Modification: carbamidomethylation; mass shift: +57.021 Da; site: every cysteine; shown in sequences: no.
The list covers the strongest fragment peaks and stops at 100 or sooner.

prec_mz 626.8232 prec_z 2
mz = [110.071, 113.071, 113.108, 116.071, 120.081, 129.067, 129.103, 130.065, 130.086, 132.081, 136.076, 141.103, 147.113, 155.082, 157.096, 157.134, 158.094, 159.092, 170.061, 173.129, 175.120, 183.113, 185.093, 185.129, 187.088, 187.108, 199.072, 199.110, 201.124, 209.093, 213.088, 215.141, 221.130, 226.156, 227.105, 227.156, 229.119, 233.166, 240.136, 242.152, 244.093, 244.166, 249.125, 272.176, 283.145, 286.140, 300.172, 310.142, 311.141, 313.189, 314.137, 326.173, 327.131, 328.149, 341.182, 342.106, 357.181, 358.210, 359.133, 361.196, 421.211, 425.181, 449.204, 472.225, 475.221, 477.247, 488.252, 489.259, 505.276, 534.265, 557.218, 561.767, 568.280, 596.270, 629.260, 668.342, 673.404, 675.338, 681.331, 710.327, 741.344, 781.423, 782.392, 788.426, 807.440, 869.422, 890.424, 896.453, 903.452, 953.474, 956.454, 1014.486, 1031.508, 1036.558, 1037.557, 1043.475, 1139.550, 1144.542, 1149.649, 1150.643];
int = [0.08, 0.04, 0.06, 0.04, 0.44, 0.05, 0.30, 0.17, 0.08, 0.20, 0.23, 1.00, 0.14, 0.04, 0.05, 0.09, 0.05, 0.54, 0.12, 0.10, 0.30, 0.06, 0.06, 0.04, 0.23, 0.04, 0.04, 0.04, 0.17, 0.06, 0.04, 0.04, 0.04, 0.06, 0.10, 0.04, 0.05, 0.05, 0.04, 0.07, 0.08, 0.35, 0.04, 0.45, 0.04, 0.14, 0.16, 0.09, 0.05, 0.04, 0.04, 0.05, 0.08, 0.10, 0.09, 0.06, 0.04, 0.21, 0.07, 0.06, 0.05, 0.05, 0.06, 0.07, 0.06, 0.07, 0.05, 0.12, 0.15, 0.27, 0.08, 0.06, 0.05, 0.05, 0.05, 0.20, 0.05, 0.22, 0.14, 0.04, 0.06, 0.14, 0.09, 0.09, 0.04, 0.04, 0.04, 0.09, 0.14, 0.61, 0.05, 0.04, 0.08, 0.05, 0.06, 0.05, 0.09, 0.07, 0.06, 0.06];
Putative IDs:
  LWGDIYFNPK - 0.99
Modified residues: none
Molecular formula: C62H85N13O15
Error: +2.4 ppm
Bonds covered: 9 of 9
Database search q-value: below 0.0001
Organism: Homo sapiens
Neutral mass: 1251.632 Da
Order not shown by the fragments: none
Marked peaks:
120.081,F immonium
129.103,y1-H2O
130.086,y1-NH3
136.076,Y immonium
147.113,y1
159.092,W immonium
226.156,y2-H2O
244.166,y2
272.176,a2
286.140,int. GDI
300.172,b2
341.182,y3-NH3
358.210,y3
359.133,int. WGD
425.181,int. YFN
449.204,int. GDIY
472.225,b4
477.247,y8++
488.252,y4-NH3
505.276,y4
561.767,y9-NH3++
668.342,y5
781.423,y6
896.453,y7
953.474,y8
1139.550,y9

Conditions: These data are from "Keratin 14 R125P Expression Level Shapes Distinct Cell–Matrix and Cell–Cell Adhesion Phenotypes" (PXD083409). Sample: Homo sapiens. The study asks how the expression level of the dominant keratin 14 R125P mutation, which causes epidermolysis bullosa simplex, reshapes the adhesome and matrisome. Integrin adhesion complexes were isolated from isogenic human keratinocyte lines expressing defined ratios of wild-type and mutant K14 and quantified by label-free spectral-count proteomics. Sample conditions: material: integrin adhesion complexes from keratinocytes; time: 72 h culture; extract: DTBP-crosslinked integrin adhesion complex isolation, in-gel trypsin digestion. Enzyme used for proteolysis: trypsin. Instrument | Q Exactive HF.